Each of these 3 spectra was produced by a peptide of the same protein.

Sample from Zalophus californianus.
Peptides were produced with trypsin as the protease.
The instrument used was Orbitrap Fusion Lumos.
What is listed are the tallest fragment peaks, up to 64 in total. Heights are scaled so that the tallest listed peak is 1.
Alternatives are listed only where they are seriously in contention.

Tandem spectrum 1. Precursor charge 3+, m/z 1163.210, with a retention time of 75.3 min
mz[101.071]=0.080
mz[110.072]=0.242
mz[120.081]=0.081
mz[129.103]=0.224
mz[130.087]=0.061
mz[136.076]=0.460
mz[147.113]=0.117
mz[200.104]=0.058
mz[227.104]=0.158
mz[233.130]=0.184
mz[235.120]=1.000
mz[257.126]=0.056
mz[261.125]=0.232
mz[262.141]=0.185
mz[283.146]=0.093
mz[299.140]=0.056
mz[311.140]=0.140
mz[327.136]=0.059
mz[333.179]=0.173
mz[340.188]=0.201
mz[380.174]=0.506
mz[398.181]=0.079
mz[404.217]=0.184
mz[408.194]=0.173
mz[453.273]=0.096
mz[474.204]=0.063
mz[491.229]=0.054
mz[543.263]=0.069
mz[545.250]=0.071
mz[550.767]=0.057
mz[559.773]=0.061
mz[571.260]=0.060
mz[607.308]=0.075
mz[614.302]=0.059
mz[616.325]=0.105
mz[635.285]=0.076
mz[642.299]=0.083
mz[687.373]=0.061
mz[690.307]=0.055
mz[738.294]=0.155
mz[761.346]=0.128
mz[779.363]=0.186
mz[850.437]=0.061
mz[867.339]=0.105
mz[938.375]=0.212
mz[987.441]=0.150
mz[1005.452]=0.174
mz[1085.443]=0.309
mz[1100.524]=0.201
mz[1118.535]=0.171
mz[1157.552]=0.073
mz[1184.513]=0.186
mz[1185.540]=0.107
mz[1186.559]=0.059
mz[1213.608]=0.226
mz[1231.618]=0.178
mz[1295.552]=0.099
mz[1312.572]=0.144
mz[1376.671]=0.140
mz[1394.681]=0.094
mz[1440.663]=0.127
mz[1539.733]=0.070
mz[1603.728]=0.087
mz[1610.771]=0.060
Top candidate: HPYFYAPELLYYAQQYKQVFAECCQAADK
Reliability: high, 99%
Alternative assignments: none
Annotation: y1 at 147.113, y2 at 262.141, y3 at 333.179, y4 at 404.217, y6 at 635.285, y7 at 738.294, y8 at 867.339, y9 at 938.375, y10 at 1085.443, y11 at 1184.513, y12 at 1312.572, y13 at 1440.663, y14 at 1603.728, b2 at 235.120, b3 at 398.181, b4 at 545.250, b8 at 1005.452, b9 at 1118.535, b9²⁺ at 559.773, b10 at 1231.618, b11 at 1394.681, y1-H2O at 129.103, y1-NH3 at 130.087, y12-NH3 at 1295.552, b3-H2O at 380.174, b5-H2O at 690.307, b6-H2O at 761.346, b8-H2O at 987.441, b9-H2O at 1100.524, b9-H2O²⁺ at 550.767, b10-H2O at 1213.608, b10-H2O²⁺ at 607.308, b11-H2O at 1376.671, b12-H2O at 1539.733, b13-H2O at 1610.771, int(AQ) at 200.104, int(PE) at 227.104, int(PY-CO) at 233.130, int(QQ) at 257.126, int(PY) at 261.125, int(YF-CO) at 283.146, int(YY-CO) at 299.140, int(YF) at 311.140, int(YY) at 327.136, int(PEL) at 340.188, int(PYF) at 408.194, int(PELL) at 453.273, int(YFY) at 474.204, int(YAQQ) at 491.229, int(PYFY) at 571.260, int(PYFYA) at 642.299, Q immonium at 101.071, H immonium at 110.072, F immonium at 120.081, Y immonium at 136.076

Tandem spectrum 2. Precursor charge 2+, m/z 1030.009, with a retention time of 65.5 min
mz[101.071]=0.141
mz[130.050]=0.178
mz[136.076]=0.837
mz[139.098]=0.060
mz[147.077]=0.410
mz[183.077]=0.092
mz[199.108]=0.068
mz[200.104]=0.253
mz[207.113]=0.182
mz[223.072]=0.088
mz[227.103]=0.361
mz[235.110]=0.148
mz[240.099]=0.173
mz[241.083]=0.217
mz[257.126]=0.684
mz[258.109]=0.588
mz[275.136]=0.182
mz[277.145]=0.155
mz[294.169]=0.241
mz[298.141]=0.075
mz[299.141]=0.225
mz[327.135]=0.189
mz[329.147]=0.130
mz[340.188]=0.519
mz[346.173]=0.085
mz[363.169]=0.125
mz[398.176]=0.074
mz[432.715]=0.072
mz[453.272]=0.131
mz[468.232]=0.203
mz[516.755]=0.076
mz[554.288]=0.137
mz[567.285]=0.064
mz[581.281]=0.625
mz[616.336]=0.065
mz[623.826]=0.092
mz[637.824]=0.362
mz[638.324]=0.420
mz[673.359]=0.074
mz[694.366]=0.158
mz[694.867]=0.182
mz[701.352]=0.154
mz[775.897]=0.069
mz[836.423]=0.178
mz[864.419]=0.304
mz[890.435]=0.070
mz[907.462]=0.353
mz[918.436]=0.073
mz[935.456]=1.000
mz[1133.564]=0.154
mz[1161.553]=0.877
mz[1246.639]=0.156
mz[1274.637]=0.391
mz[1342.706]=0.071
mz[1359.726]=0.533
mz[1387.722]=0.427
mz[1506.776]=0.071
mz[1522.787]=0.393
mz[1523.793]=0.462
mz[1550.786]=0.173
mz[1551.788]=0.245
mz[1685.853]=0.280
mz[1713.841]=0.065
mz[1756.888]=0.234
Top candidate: RHPYFYAPELLYYAQQ
Reliability: high, 99%
Alternative assignments: none
Annotation: y1 at 147.077, y2 at 275.136, y3 at 346.173, b2 at 294.169, b4 at 554.288, b5 at 701.352, b6 at 864.419, b7 at 935.456, b8²⁺ at 516.755, b9 at 1161.553, b9²⁺ at 581.281, b10 at 1274.637, b10²⁺ at 637.824, b11 at 1387.722, b11²⁺ at 694.366, b12 at 1550.786, b12²⁺ at 775.897, b13 at 1713.841, y1-NH3 at 130.050, y2-H2O at 257.126, y2-NH3 at 258.109, y3-NH3 at 329.147, b2-NH3 at 277.145, b7-NH3 at 918.436, a5 at 673.359, a6 at 836.423, a7 at 907.462, a9 at 1133.564, a10 at 1246.639, a11 at 1359.726, a12 at 1522.787, a13 at 1685.853, int(PE-CO) at 199.108, int(AQ) at 200.104, int(YA-CO) at 207.113, int(PE) at 227.103, int(YA) at 235.110, int(APE) at 298.141, int(YY-CO) at 299.141, int(YY) at 327.135, int(PEL) at 340.188, int(YAQ) at 363.169, int(YYA) at 398.176, int(PELL) at 453.272, int(PELLY) at 616.336, Q immonium at 101.071, Y immonium at 136.076, b10²⁺ M+1 at 638.324, b11²⁺ M+1 at 694.867, a12 M+1 at 1523.793, b12 M+1 at 1551.788

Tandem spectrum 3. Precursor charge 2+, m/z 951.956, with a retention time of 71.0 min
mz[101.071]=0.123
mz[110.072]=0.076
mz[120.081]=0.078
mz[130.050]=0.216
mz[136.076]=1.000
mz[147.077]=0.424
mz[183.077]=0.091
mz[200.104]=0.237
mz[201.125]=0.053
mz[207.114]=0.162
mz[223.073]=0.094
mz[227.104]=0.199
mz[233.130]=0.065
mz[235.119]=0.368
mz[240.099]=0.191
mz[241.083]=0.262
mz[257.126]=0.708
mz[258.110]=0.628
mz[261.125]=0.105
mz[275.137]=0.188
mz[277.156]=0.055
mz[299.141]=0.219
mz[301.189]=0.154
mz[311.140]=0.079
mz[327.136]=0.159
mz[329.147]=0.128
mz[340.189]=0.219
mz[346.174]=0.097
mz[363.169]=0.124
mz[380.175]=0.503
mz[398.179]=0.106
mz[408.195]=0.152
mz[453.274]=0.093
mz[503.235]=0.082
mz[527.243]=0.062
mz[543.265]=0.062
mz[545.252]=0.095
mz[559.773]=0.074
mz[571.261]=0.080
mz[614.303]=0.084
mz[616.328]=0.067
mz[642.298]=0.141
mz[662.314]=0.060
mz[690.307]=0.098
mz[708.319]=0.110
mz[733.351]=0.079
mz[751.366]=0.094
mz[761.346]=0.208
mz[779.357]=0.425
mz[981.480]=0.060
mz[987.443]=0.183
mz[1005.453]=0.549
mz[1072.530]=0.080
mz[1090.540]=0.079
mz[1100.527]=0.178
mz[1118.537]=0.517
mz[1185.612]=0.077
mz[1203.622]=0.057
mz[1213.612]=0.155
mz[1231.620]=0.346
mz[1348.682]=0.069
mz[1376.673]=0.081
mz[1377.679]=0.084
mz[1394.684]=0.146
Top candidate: HPYFYAPELLYYAQQ
Reliability: high, 99%
Alternative assignments: none
Annotation: y1 at 147.077, y2 at 275.137, y3 at 346.174, b2 at 235.119, b4 at 545.252, b5 at 708.319, b6 at 779.357, b8 at 1005.453, b8²⁺ at 503.235, b9 at 1118.537, b9²⁺ at 559.773, b10 at 1231.620, b11 at 1394.684, y1-NH3 at 130.050, y2-H2O at 257.126, y2-NH3 at 258.110, y3-NH3 at 329.147, b3-H2O at 380.175, b4-H2O at 527.243, b5-H2O at 690.307, b6-H2O at 761.346, b8-H2O at 987.443, b9-H2O at 1100.527, b10-H2O at 1213.612, b11-H2O at 1376.673, a6 at 751.366, a9 at 1090.540, a10 at 1203.622, int(AQ) at 200.104, int(PE) at 227.104, int(PY-CO) at 233.130, int(PY) at 261.125, int(LY) at 277.156, int(YY-CO) at 299.141, int(YF) at 311.140, int(YY) at 327.136, int(PEL) at 340.189, int(YAQ) at 363.169, int(PYF) at 408.195, int(PELL) at 453.274, int(PYFY) at 571.261, int(PYFYA) at 642.298, Q immonium at 101.071, H immonium at 110.072, F immonium at 120.081, Y immonium at 136.076, b11-H2O M+1 at 1377.679

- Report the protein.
  Albumin (ALB, A0A6J2DJK1).

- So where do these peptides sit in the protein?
  RHPYFYAPELLYYAQQ (169-184), HPYFYAPELLYYAQQ (170-184), HPYFYAPELLYYAQQYKQVFAECCQAADK (170-198).

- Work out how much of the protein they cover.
  Out of 608 residues, 30; that is 5%.